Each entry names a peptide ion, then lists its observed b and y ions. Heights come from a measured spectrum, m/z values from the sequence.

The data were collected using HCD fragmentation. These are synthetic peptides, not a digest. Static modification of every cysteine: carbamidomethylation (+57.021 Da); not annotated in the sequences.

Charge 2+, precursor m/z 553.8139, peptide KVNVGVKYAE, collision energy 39
  148.060 / 1000 [y1]
  219.098 / 805 [y2]
  228.171 / 539 [b2]
  342.214 / 491 [b3]
  382.161 / 155 [y3]
  441.282 / 339 [b4]
  444.769 / 125 [b8^2+]
  480.287 / 117 [b9^2+]
  498.303 / 254 [b5]
  510.256 / 777 [y4]
  597.372 / 528 [b6]
  609.324 / 92 [y5]
  666.346 / 275 [y6]
  725.467 / 180 [b7]
  765.414 / 77 [y7]
  879.457 / 147 [y8]
  888.530 / 28 [b8]
  978.525 / 56 [y9]

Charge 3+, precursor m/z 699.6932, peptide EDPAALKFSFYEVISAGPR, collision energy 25
  245.077 / 27 [b2]
  272.172 / 49 [y2]
  300.677 / 38 [y6^2+]
  329.193 / 149 [y3]
  350.211 / 28 [y7^2+]
  400.230 / 154 [y4]
  414.732 / 13 [y8^2+]
  487.262 / 481 [y5]
  496.264 / 31 [y9^2+]
  597.288 / 15 [b6]
  600.346 / 400 [y6]
  635.311 / 18 [b11^2+]
  699.415 / 1000 [y7]
  749.367 / 104 [b13^2+]
  828.457 / 140 [y8]
  849.425 / 29 [b15^2+]
  959.483 / 17 [b9]
  991.521 / 67 [y9]
  1106.552 / 49 [b10]
  1138.589 / 22 [y10]
  1269.615 / 21 [b11]
  1398.658 / 57 [b12]
  1497.726 / 39 [b13]

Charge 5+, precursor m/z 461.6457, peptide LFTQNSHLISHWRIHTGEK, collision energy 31
  147.113 / 428 [y1]
  261.160 / 213 [b2]
  276.155 / 35 [y2]
  333.177 / 206 [y3]
  434.225 / 318 [y4]
  455.246 / 36 [y11^3+]
  513.778 / 152 [y8^2+]
  538.627 / 262 [y13^3+]
  567.638 / 112 [y14^3+]
  571.283 / 137 [y5]
  582.307 / 203 [y9^2+]
  605.652 / 395 [y15^3+]
  625.823 / 571 [y10^2+]
  648.338 / 147 [y16^3+]
  682.021 / 286 [y17^3+]
  682.365 / 1000 [y11^2+]
  684.367 / 41 [y6]
  732.873 / 45 [b12^2+]
  738.907 / 521 [y12^2+]
  807.437 / 263 [y13^2+]
  840.469 / 37 [y7]
  850.953 / 132 [y14^2+]
  907.974 / 291 [y15^2+]
  1026.548 / 91 [y8]
  1250.639 / 37 [y10]

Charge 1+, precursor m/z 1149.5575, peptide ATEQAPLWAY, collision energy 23
  173.092 / 1 [b2]
  302.135 / 1 [b3]
  430.193 / 27 [b4]
  439.198 / 37 [y3]
  501.230 / 152 [b5]
  552.282 / 3 [y4]
  598.283 / 33 [b6]
  649.334 / 1000 [y5]
  711.367 / 208 [b7]
  720.372 / 141 [y6]
  848.430 / 35 [y7]
  897.446 / 567 [b8]
  968.484 / 455 [b9]
  977.473 / 15 [y8]
  1078.520 / 2 [y9]

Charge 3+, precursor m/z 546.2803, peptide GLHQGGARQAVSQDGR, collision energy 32
  171.113 / 26 [b2]
  175.119 / 52 [y1]
  232.140 / 321 [y2]
  308.172 / 311 [b3]
  347.167 / 42 [y3]
  389.209 / 17 [b8^2+]
  436.230 / 92 [b4]
  453.239 / 54 [b9^2+]
  488.757 / 65 [b10^2+]
  538.291 / 51 [b11^2+]
  544.284 / 18 [y10^2+]
  562.258 / 94 [y5]
  572.794 / 57 [y11^2+]
  601.305 / 758 [y12^2+]
  645.837 / 19 [b13^2+]
  661.326 / 38 [y6]
  665.335 / 1000 [y13^2+]
  703.350 / 93 [b14^2+]
  732.363 / 45 [y7]
  733.864 / 272 [y14^2+]
  860.422 / 41 [y8]

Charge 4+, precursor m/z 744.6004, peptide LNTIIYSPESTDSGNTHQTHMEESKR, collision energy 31
  175.119 / 154 [y1]
  228.134 / 411 [b2]
  303.214 / 16 [y2]
  329.182 / 520 [b3]
  390.246 / 74 [y3]
  442.266 / 182 [b4]
  458.719 / 14 [y7^2+]
  509.243 / 20 [y8^2+]
  519.289 / 38 [y4]
  547.918 / 16 [y14^3+]
  555.350 / 38 [b5]
  573.272 / 27 [y9^2+]
  586.260 / 27 [y15^3+]
  619.943 / 28 [y16^3+]
  641.802 / 57 [y10^2+]
  648.331 / 60 [y5]
  648.954 / 42 [y17^3+]
  691.968 / 17 [y18^3+]
  692.325 / 66 [y11^2+]
  724.319 / 1000 [y19^3+]
  749.347 / 40 [y12^2+]
  753.329 / 359 [y20^3+]
  777.858 / 111 [y13^2+]
  779.372 / 80 [y6]
  807.684 / 30 [y21^3+]
  821.374 / 279 [y14^2+]
  878.887 / 232 [y15^2+]
  916.431 / 57 [y7]
  929.411 / 188 [y16^2+]
  972.927 / 435 [y17^2+]
  1017.478 / 81 [y8]
  1037.448 / 140 [y18^2+]
  1085.974 / 445 [y19^2+]
  1129.491 / 238 [y20^2+]
  1145.537 / 45 [y9]
  1211.022 / 130 [y21^2+]
  1267.564 / 35 [y22^2+]
  1282.596 / 21 [y10]

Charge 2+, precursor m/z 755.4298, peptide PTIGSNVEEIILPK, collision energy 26
  147.113 / 111 [y1]
  199.108 / 429 [b2]
  244.166 / 1000 [y2]
  312.192 / 101 [b3]
  357.250 / 324 [y3]
  369.213 / 73 [b4]
  456.245 / 44 [b5]
  470.334 / 95 [y4]
  570.288 / 43 [b6]
  583.418 / 64 [y5]
  656.380 / 136 [y12^2+]
  669.357 / 96 [b7]
  706.903 / 32 [y13^2+]
  712.460 / 42 [y6]
  798.399 / 34 [b8]
  841.503 / 164 [y7]
  927.442 / 107 [b9]
  940.571 / 69 [y8]
  1040.526 / 133 [b10]
  1054.614 / 81 [y9]
  1141.646 / 89 [y10]
  1153.610 / 145 [b11]
  1198.668 / 311 [y11]
  1266.694 / 112 [b12]
  1311.752 / 190 [y12]
  1412.800 / 54 [y13]

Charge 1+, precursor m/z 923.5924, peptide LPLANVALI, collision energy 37
  211.144 / 1000 [b2]
  245.186 / 33 [y2]
  324.228 / 260 [b3]
  395.265 / 342 [b4]
  509.308 / 438 [b5]
  608.377 / 154 [b6]
  679.414 / 76 [b7]

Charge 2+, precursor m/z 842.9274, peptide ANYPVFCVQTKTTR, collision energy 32
  175.119 / 68 [y1]
  186.087 / 727 [b2]
  276.167 / 39 [y2]
  349.151 / 165 [b3]
  377.214 / 142 [y3]
  417.246 / 12 [y7^2+]
  446.203 / 50 [b4]
  497.261 / 42 [y8^2+]
  505.309 / 73 [y4]
  545.272 / 25 [b5]
  570.795 / 344 [y9^2+]
  606.357 / 156 [y5]
  620.329 / 107 [y10^2+]
  668.856 / 1000 [y11^2+]
  692.340 / 23 [b6]
  734.416 / 295 [y6]
  750.387 / 270 [y12^2+]
  833.484 / 251 [y7]
  993.515 / 473 [y8]
  1140.583 / 694 [y9]
  1239.651 / 232 [y10]
  1336.704 / 855 [y11]
  1499.767 / 29 [y12]

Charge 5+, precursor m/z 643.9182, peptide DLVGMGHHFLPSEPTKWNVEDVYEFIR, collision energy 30
  175.119 / 201 [y1]
  218.139 / 12 [y3^2+]
  229.118 / 422 [b2]
  288.203 / 110 [y2]
  328.187 / 66 [b3]
  364.192 / 141 [y5^2+]
  385.208 / 20 [b4]
  413.727 / 12 [y6^2+]
  435.271 / 566 [y3]
  497.732 / 134 [b9^2+]
  554.274 / 194 [b10^2+]
  564.314 / 793 [y4]
  602.800 / 15 [b11^2+]
  646.316 / 44 [b12^2+]
  683.000 / 28 [b18^3+]
  710.838 / 113 [b13^2+]
  716.023 / 43 [b19^3+]
  727.377 / 1000 [y5]
  759.364 / 42 [b14^2+]
  797.379 / 94 [b21^3+]
  809.888 / 17 [b15^2+]
  826.446 / 122 [y6]
  847.388 / 73 [b8]
  898.454 / 40 [y14^2+]
  941.473 / 281 [y7]
  994.456 / 100 [b9]
  1023.996 / 46 [b18^2+]
  1070.515 / 63 [y8]
  1073.531 / 51 [b19^2+]
  1107.540 / 337 [b10]
  1195.565 / 181 [b21^2+]
  1420.668 / 52 [b13]